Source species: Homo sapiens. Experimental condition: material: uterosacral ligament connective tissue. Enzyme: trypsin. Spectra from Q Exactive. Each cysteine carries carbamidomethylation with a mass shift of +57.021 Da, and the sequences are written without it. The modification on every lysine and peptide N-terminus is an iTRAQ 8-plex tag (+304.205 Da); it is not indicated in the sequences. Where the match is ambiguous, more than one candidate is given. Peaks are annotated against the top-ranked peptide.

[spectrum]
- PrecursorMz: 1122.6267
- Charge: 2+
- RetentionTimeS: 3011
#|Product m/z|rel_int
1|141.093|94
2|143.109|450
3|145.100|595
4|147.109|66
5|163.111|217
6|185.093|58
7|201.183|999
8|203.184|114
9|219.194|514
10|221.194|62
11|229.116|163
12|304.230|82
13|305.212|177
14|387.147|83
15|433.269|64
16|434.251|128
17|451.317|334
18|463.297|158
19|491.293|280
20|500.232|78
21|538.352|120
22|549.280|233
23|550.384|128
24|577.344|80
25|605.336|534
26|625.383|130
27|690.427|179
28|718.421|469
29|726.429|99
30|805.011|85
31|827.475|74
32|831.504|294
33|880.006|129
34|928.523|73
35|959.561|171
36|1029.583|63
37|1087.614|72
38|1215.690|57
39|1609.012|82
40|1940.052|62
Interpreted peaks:
305.21 cleaved tag
451.32 y1
463.30 a1
491.29 b1
538.35 y2
577.34 a2
605.34 b2
625.38 y3
690.43 a3
718.42 b3
726.43 y4
827.48 y5
831.50 b4
928.52 y6
959.56 b5
1029.58 y7
1087.61 b6
1215.69 b7
Putative peptide: WNLLQQQTTTTSSK [99%]
Modified residues: only the fixed ones
Molecular formula: C84[13C]14H162N26[15N]2O31
Calculated monoisotopic mass: 2243.2371 Da
Precursor mass error: +0.8 ppm
Intensity explained: 43%
Cleavages seen: 13 of 13
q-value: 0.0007
Source protein: Keratin, type II cytoskeletal 4 (KRT4, P19013)
Protein positions: 169-182
Taxon: Homo sapiens
Observed mass: 2243.239 Da
Order not shown by the fragments: none